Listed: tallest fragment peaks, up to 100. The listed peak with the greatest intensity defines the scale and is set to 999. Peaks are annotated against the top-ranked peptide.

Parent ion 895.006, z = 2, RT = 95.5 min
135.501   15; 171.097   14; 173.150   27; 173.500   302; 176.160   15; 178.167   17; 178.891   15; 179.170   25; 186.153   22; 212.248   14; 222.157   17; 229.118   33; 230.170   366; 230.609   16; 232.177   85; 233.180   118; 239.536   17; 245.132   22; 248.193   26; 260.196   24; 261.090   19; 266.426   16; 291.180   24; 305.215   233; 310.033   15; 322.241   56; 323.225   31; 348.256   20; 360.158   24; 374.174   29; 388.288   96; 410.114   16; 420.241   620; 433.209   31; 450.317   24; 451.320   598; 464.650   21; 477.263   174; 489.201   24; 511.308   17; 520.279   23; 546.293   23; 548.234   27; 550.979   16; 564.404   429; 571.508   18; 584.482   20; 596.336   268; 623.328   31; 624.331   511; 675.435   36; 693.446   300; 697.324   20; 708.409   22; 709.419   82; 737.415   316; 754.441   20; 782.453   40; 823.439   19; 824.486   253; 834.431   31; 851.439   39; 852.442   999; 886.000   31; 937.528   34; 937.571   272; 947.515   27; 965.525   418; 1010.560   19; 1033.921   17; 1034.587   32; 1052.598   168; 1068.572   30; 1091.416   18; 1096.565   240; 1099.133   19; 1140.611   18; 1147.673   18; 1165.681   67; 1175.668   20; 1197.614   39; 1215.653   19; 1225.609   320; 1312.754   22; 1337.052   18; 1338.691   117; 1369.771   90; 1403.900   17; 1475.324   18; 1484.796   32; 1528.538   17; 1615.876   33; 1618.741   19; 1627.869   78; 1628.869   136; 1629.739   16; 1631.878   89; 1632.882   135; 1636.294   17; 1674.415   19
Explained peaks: {"852.442": "b5", "420.241": "b1", "451.320": "y1", "624.331": "b3", "564.404": "y2", "965.525": "b6", "1225.609": "b8", "737.415": "b4", "693.446": "y3", "937.571": "y5", "596.336": "a3", "824.486": "y4", "1096.565": "b7", "305.215": "tag ion", "477.263": "b2", "1052.598": "y6", "1338.691": "b9", "1369.771": "y9", "709.419": "a4", "1165.681": "y7", "1197.614": "a8", "675.435": "y3-H2O", "937.528": "a6", "229.118": "int(ID)", "1034.587": "y6-H2O", "433.209": "int(GFID)", "834.431": "b5-H2O", "886.000": "p-H2O 2+", "1068.572": "a7", "374.174": "int(LME)", "947.515": "b6-H2O", "489.201": "int(DLME)", "360.158": "int(DLM)", "1312.754": "y8", "245.132": "int(LM)", "261.090": "int(ME)", "1147.673": "y7-H2O"}
Match: [+304.2071]-DGFIDLMELK[+304.2071] - 0.99
PTMs: a TMTpro tag on the N-terminus and a TMTpro tag on K10
Calculated monoisotopic mass: 1787.9989 Da
Explained intensity: 73%
Measured neutral mass: 1787.997 Da
Order taken from the database: none

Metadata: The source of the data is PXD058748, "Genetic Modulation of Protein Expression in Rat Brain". The material is from Rattus norvegicus. The sample: material: whole brain. Proteolysis was carried out with trypsin. Spectra were recorded on Orbitrap Fusion using HCD fragmentation.